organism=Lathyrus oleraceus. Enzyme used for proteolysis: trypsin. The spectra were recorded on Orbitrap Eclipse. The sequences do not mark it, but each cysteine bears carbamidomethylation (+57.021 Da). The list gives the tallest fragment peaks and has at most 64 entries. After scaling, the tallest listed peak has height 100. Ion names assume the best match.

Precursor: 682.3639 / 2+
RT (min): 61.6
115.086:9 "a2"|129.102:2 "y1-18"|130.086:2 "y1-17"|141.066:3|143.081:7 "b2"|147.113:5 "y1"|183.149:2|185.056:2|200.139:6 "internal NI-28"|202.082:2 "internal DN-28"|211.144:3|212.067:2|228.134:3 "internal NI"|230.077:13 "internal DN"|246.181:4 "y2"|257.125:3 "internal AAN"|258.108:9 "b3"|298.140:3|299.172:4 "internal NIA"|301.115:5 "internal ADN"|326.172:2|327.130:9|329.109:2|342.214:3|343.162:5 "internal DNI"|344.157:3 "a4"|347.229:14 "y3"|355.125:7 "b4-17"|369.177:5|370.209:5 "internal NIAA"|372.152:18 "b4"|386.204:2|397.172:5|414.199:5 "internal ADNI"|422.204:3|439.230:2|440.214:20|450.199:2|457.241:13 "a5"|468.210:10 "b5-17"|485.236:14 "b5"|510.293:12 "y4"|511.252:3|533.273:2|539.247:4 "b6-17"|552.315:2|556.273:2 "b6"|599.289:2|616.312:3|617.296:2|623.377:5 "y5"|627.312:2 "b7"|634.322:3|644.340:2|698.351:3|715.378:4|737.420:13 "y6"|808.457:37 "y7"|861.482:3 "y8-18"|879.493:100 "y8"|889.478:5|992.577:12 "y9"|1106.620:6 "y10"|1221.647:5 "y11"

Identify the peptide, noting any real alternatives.
AADNIAANLYTVK
Chance of being right: 0.99

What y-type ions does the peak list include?
y1, y2, y3, y4, y5, y6, y7, y8, y9, y10 and y11.

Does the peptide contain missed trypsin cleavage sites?
No.

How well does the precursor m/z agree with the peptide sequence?
m/z (calc) = 682.3644; error = -0.8 ppm.

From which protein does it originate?
Photosynthesis system II assembly factor Ycf48/Hcf136-like domain-containing protein (KIW84_074030, A0A9D4ZY36, Pisum sativum), residues 361 to 373.